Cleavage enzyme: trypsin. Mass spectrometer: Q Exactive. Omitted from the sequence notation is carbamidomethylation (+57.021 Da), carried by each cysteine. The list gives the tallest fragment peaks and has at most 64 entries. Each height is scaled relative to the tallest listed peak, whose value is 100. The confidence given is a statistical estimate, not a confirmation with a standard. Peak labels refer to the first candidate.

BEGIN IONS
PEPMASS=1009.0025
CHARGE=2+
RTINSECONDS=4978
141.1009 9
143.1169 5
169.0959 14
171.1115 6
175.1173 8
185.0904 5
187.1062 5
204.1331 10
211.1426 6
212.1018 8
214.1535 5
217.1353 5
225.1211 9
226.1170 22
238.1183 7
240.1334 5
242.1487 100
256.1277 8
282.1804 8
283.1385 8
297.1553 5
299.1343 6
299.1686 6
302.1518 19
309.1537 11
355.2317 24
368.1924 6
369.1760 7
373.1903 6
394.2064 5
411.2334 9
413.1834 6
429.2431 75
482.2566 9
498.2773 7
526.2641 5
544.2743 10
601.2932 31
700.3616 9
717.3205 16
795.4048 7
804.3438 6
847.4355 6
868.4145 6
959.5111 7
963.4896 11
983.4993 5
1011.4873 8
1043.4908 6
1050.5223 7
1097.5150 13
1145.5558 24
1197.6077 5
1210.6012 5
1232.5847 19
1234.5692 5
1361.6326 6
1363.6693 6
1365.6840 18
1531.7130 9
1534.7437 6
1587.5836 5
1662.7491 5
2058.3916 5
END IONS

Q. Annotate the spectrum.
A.
204.1331  y2 +GK
429.2431  y4 +PQ
544.2743  y5 +D
601.2932  y6 +G
700.3616  y7 +V
847.4355  y8 +F
1145.5558  y11 +PNS
1232.5847  y12 +S
1361.6326  y13 +E
1531.7130  y15 +GL
1662.7491  y16 +M
242.1487  b2 +IQ
355.2317  b3 +I
187.1062  y2-17
411.2334  y4-18
225.1211  b2-17
526.2641  b5-17
214.1535  a2
143.1169  GL-28 internal
171.1115  GL internal
185.0904  SP internal
212.1018  PN internal
226.1170  PQ internal
283.1385  PQG internal
299.1343  SPN internal
302.1518  IMG internal
369.1760  VGDP internal
373.1903  QIM internal

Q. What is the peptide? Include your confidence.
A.
- IQIMGLESPNSFVGDPQGK, 0.99

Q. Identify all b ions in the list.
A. b2 and b3.

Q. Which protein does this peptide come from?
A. SMP-30/Gluconolactonase/LRE-like region domain-containing protein (NITMOv2_0667, A0A0K2G820), residues 45 to 63.